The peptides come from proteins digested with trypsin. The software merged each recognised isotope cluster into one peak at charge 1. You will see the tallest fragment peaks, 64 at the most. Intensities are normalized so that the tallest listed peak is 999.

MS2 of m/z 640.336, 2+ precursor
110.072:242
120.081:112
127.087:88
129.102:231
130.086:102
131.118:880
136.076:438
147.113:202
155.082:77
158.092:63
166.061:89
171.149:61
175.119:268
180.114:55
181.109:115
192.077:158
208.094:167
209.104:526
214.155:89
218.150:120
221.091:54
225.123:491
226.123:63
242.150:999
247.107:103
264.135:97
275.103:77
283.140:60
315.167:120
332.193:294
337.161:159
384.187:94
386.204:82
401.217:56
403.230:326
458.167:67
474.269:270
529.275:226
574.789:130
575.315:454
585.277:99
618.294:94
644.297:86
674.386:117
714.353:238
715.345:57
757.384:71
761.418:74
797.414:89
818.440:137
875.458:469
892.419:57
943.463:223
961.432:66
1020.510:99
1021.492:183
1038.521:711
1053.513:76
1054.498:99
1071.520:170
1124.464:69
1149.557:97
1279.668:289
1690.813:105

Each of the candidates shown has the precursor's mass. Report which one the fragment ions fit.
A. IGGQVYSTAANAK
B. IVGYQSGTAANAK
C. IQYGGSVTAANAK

C: IQYGGSVTAANAK. Compare the matched b and y ions: 6 for A, 6 for B and 12 for C.

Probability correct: 0.99
Ion assignments:
129.102  y1-H2O
130.086  y1-NH3
136.076  Imm-Y
147.113  y1
214.155  a2
218.150  y2
221.091  internal-YG
225.123  b2-NH3
242.150  b2
315.167  y3-NH3
332.193  y3
386.204  y4-NH3
403.230  y4
474.269  y5
574.789  y12-H2O²⁺
575.315  y6
674.386  y7
761.418  y8
818.440  y9
875.458  y10
1020.510  y11-H2O
1021.492  y11-NH3
1038.521  y11
1149.557  y12-NH3
1279.668  precursor